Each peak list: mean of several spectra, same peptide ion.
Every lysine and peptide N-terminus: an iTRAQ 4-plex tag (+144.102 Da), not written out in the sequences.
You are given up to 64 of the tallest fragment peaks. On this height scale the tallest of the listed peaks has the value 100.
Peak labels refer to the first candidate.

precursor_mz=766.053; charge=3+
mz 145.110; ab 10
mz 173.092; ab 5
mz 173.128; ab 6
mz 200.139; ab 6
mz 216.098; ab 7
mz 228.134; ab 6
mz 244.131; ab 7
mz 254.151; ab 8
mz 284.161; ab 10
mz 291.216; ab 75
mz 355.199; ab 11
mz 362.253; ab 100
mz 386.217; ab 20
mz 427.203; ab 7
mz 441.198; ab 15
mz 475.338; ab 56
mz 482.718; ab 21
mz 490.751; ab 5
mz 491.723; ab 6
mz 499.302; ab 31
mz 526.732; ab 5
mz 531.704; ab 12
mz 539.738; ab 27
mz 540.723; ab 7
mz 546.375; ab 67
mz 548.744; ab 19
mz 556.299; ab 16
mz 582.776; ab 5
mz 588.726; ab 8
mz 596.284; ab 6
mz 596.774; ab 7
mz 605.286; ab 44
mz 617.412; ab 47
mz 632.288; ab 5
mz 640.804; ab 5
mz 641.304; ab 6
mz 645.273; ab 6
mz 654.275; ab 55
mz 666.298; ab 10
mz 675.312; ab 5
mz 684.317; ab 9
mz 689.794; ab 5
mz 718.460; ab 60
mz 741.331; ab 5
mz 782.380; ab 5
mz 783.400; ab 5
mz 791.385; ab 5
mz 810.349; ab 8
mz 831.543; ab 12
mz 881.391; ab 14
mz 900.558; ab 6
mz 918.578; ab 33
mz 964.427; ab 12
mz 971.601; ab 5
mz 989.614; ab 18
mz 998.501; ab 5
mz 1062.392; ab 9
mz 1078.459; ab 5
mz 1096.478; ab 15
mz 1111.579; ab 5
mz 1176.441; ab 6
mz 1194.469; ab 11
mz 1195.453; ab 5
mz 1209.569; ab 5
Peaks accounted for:
m/z 291.216: y(1)
m/z 362.253: y(2)
m/z 475.338: y(3)
m/z 546.375: y(4)
m/z 617.412: y(5)
m/z 718.460: y(6)
m/z 831.543: y(7)
m/z 918.578: y(8)
m/z 989.614: y(9)
m/z 684.317: b(5)
m/z 741.331: b(6)
m/z 1194.469: b(10)
m/z 900.558: y(8)-H2O
m/z 971.601: y(9)-H2O
m/z 386.217: b(3)-H3PO4
m/z 499.302: b(4)-H3PO4
m/z 666.298: b(5)-H2O
m/z 810.349: b(7)-H3PO4
m/z 881.391: b(8)-H3PO4
m/z 1096.478: b(10)-H3PO4
m/z 1176.441: b(10)-H2O
m/z 1209.569: b(11)-H3PO4
m/z 173.092: int AT
m/z 200.139: int NL-CO
m/z 216.098: int TN
m/z 228.134: int NL
m/z 244.131: int TAA
m/z 145.110: whole tag
m/z 1195.453: b(10) iso1
Candidate peptides:
1. SAT[+79.9663]ISGS[+79.9663]ATNLASLTAALAK (weak, 45%)
2. S[+79.9663]ATISGS[+79.9663]ATNLASLTAALAK (very weak, 35%)
3. S[+79.9663]ATIS[+79.9663]GSATNLASLTAALAK (very weak, 10%)
4. SAT[+79.9663]IS[+79.9663]GSATNLASLTAALAK (very weak, 5%)

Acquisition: Derived from Mus musculus. Fragmentation was done with HCD.